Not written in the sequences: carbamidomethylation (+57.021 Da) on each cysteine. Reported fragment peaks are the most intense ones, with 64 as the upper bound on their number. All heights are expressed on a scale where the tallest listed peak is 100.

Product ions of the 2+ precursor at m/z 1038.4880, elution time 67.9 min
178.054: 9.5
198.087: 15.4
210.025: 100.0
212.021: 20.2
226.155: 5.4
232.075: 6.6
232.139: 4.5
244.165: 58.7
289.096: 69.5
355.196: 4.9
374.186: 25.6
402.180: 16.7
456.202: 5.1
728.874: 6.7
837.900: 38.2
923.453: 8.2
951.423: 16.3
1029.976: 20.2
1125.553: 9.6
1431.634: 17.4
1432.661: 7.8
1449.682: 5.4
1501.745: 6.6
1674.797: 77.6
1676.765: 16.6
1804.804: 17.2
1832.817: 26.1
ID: ACGLPEGQGVRPGTYCEPK, probability 90%
Formula: C87H138N26O29S2
Theoretical neutral mass: 2074.9564 Da
Mass error: +2.4 ppm
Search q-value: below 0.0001
Protein's organism: Pseudomonas aeruginosa
Order taken from the database: A1-C2, P5-R11, P12-E17, P18-K19
Assignments: y2-H2O at 226.155, b2 at 232.075, y2 at 244.165, b3 at 289.096, y3-H2O at 355.196, a4 at 374.186, b4 at 402.180, y15++ at 837.900, y8 at 951.423, p-NH3++ at 1029.976, b11 at 1125.553, y15 at 1674.797, a17 at 1804.804, b17 at 1832.817

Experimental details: The sample was sourced from Pseudomonas aeruginosa PAO1. Conditions of this sample: strain: PAO1; material: cell lysate; medium: iron-starvation medium. Enzymatic digestion was performed using trypsin. The instrument used was Q Exactive.